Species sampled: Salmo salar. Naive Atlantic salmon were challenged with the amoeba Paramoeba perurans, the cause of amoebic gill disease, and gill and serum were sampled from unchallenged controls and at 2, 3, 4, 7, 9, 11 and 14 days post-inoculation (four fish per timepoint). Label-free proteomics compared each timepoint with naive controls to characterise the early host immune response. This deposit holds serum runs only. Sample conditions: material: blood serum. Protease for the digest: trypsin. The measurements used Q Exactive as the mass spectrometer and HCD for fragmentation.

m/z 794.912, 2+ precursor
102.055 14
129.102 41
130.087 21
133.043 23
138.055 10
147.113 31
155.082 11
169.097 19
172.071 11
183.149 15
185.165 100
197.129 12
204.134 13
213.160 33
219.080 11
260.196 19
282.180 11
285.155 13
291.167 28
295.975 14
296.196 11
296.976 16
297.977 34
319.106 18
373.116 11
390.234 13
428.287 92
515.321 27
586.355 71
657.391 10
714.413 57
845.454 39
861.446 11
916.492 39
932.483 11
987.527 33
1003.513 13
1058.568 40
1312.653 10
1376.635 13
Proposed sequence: VIGNM(ox)AAAMGAASPALK
Estimated confidence: 99%
Competing matches: nothing close
Mods: oxidation on M5
Elemental formula: C67H117N19O21S2
Calculated mass: 1587.8113 Da
Intensity explained: 72%
Backbone bonds with an ion: 12 of 16
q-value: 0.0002
Order not fixed by the main ion series: V1-I2, G3-M5, P14-A15
Peak annotations:
y1-H2O	129.102
y1-NH3	130.087
y1	147.113
int. PA	169.097
int. GN	172.071
a2	185.165
b2	213.160
int. M(ox)A	219.080
y2	260.196
int. PAL	282.180
int. IGN	285.155
int. GNM(ox)	319.106
y4	428.287
y5	515.321
y6	586.355
y7	657.391
y8	714.413
y9	845.454
y10	916.492
y11	987.527
y12	1058.568